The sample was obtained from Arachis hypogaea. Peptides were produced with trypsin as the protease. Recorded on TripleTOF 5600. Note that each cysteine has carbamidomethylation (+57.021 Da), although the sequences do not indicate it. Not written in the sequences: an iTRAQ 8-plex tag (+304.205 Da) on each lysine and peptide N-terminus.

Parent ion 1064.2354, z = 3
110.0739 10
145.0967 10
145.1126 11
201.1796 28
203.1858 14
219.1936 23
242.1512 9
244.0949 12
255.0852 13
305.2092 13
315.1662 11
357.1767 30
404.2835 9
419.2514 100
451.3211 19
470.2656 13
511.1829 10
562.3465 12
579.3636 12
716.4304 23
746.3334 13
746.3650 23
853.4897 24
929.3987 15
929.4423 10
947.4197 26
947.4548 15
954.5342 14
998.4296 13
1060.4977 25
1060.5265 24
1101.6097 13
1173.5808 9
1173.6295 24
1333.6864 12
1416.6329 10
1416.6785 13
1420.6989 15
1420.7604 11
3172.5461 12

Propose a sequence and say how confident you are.
  NPDDGGSIIQDLQISTMFTHHQK (0.99)

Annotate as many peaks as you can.
451.3211 is y1; 579.3636 is y2; 716.4304 is y3; 853.4897 is y4; 954.5342 is y5; 1101.6097 is y6; 1333.6864 is y8; 1420.6989 is y9; 419.2514 is b1; 746.3650 is b4; 947.4197 is b7; 1060.5265 is b8; 1173.5808 is b9; 1416.6785 is b11; 562.3465 is y2-NH3; 315.1662 is int GGSI; 357.1767 is int IQD; 305.2092 is intact tag

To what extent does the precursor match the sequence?
By calculation the m/z is 1064.2185, which means an error of +15.8 ppm.

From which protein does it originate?
Phospholipase D (plda2, Q2HWT8), residues 310 to 332 (other genes whose proteins hold it: 1).

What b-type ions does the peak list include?
b1, b4, b7, b8, b9 and b11.

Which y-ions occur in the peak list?
y1, y2, y3, y4, y5, y6, y8 and y9.